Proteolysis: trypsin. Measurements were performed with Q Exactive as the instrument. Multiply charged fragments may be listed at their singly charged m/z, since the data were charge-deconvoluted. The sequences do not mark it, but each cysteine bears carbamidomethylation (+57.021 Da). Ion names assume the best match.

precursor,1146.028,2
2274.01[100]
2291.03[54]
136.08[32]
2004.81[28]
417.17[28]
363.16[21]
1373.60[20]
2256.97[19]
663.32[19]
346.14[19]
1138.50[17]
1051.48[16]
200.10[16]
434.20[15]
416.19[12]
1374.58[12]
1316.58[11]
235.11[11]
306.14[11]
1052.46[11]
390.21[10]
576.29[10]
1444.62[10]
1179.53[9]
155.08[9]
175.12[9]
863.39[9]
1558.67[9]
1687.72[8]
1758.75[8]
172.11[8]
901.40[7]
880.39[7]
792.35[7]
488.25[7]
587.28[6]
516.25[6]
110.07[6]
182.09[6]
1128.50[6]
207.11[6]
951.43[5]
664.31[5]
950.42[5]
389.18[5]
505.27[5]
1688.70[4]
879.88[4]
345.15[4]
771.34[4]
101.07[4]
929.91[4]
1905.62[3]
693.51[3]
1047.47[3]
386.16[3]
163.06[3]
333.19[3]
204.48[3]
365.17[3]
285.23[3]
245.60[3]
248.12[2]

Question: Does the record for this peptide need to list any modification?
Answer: No, nothing to report.

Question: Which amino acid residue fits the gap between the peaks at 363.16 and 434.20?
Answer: Here the gap is 71.04, a match for alanine (A) with its residue mass of 71.04.

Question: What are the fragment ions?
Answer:
mz,ion
101.07,a1
110.07,H immonium
136.08,Y immonium
172.11,a2
175.12,y1
182.09,b2-H2O
200.10,b2
207.11,int(AY-CO)
235.11,int(AY)
306.14,int(AYA)
333.19,y3
345.15,b3-H2O
346.14,b3-NH3
363.16,b3
386.16,int(AENA)
390.21,y4
416.19,b4-H2O
417.17,b4-NH3
434.20,b4
516.25,b5-NH3
576.29,y5
587.28,b6-NH3
663.32,y6
771.34,y15-NH3++
792.35,y7
863.39,y8
879.88,y17++
880.39,y17++ iso1
901.40,b9-NH3
950.42,y9
951.43,b18++
1051.48,y10
1179.53,y11
1316.58,y12
1373.60,y13
1444.62,y14
1558.67,y15
1687.72,y16
1758.75,y17
2291.03,precursor

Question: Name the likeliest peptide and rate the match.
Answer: QAYAVAENAGHQTSAESWGTGR, 0.99

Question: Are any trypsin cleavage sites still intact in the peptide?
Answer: It has none.

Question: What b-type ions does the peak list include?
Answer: b2, b3, b4 and b18.

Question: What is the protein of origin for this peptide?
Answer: L2 (DASC09_023710, A0AAV5QK44, Saccharomycopsis crataegensis), residues 49 to 70.

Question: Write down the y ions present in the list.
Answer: y1, y3, y4, y5, y6, y7, y8, y9, y10, y11, y12, y13, y14, y15, y16 and y17.